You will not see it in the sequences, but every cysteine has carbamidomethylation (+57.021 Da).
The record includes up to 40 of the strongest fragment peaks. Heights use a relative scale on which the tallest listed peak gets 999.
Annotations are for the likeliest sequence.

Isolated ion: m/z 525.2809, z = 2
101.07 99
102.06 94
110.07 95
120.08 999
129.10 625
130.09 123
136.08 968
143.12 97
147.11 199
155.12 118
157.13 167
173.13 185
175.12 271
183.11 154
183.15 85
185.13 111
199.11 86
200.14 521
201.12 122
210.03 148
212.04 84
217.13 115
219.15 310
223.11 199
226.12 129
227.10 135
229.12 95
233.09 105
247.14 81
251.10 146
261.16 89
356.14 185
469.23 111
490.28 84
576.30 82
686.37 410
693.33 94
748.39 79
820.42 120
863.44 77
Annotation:
147.11 y_1 +K
686.37 y_6
251.10 b_2 +YS
129.10 y_1-H2O
130.09 y_1-NH3
200.14 y_2-H2O
201.12 y_2-NH3
233.09 b_2-H2O
223.11 a_2
356.14 int PEE
469.23 int IPEE
102.06 imm. E
136.08 imm. Y
Ranked matches:
* YSIPEELAK (0.90)
Modified residues: none | Molecular formula: C48H76N10O16 | Theoretical neutral mass: 1048.5441 Da | Error: +3.0 ppm | Matched intensity: 48% | Residues the ladder does not order: Y1-S2, P4-A8

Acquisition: Species sampled: Homo sapiens. Recorded for this sample: run type: fraction series; material: post-mortem brain tissue; clinical group: dementia; fraction: ERLIC fraction 05. The digestion used trypsin. Fragmentation: HCD.